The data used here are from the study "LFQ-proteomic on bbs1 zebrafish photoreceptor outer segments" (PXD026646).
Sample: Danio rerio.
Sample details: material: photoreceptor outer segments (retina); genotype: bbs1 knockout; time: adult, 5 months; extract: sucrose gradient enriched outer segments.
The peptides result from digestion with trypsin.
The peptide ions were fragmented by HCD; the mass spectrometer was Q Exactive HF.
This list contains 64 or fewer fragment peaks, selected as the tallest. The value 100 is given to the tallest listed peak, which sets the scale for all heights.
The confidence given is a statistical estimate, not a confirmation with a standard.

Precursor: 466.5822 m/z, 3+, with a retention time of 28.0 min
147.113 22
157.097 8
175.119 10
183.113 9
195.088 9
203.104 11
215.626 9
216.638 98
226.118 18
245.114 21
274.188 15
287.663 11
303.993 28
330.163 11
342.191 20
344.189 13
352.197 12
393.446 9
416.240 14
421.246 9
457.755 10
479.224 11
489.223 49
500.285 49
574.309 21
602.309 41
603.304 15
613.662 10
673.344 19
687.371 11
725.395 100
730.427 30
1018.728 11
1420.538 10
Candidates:
* RNAM[Oxidation]IAPQPEVR, probability 99%
Molecular formula: C58H100N20O18S
Calculated mass: 1396.7245 Da
Cleavages seen: 7 of 11
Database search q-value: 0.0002
Source protein: Retinoid isomerohydrolase (rpe65a, Q6PBW5)
Location: 355-366
Species: Danio rerio
Observed mass: 1396.725 Da
Order not shown by the fragments: R1-A3, P7-Q8, P9-E10
What each peak is:
- 175.119: y1+ +R
- 274.188: y2+ +V
- 500.285: y4+ +PE
- 725.395: y6+ +PQ
- 342.191: b3+ +RNA
- 489.223: b4+ +M[Oxidation]
- 245.114: b4++
- 602.309: b5+ +I
- 673.344: b6+ +A
- 603.304: b11-H2O++
- 226.118: int. PQ